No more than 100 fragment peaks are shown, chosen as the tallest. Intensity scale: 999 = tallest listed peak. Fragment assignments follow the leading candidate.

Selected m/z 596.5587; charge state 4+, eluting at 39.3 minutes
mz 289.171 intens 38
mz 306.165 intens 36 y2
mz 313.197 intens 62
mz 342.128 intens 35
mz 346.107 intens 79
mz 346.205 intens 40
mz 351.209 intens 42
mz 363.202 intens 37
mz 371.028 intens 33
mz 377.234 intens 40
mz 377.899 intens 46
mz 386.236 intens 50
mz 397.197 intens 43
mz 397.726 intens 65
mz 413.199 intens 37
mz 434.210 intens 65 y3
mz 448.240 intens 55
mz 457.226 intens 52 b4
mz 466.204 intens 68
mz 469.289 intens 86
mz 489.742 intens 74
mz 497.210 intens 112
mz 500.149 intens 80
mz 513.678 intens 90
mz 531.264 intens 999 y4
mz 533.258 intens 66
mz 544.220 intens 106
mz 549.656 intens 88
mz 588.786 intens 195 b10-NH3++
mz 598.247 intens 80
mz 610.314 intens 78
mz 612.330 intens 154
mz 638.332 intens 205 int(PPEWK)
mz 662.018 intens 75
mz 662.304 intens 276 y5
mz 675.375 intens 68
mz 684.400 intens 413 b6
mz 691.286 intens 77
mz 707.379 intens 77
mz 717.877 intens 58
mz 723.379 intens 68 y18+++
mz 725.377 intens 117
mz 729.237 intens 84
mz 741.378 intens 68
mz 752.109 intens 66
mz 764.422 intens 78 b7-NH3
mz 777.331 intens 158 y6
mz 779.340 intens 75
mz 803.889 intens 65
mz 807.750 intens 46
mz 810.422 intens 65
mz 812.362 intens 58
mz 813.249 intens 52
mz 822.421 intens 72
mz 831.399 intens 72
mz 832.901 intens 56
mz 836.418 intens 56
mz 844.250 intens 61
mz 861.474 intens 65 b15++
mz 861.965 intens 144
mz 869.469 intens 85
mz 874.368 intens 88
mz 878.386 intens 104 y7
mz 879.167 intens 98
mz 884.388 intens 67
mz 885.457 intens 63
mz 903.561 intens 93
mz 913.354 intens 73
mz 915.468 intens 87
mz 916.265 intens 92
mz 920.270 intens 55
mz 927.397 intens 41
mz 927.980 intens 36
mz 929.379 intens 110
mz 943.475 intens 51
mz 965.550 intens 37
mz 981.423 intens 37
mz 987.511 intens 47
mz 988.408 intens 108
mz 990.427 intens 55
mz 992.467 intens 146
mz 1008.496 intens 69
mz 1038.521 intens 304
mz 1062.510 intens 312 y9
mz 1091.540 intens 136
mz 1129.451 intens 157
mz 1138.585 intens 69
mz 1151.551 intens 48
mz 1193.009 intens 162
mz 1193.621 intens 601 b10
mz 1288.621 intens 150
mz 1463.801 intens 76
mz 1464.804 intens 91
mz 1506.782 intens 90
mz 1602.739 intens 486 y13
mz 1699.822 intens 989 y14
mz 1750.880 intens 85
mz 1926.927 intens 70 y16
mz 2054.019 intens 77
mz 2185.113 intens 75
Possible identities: {"SQLQKVPPEWKALTDMPQMR": 0.99}
Mass error: -5.5 ppm; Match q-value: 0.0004; Source protein: Fibrinogen alpha chain (FGA, P02671); Measured neutral mass: 2382.206 Da; Residues whose order the peaks leave open: S1-Q2, L3-Q4, K5-V6, P8-W10, A12-L13, M19-R20

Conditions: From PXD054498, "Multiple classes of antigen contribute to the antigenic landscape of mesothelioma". Organism(s): Homo sapiens. Experimental condition: material: pleural effusion cells; clinical group: epithelioid malignant pleural mesothelioma; extract: HLA class I peptides (W6/32 immunoprecipitation). These peptides were analyzed without prior protease digestion. The measurements were made on Bruker Daltonics timsTOF series.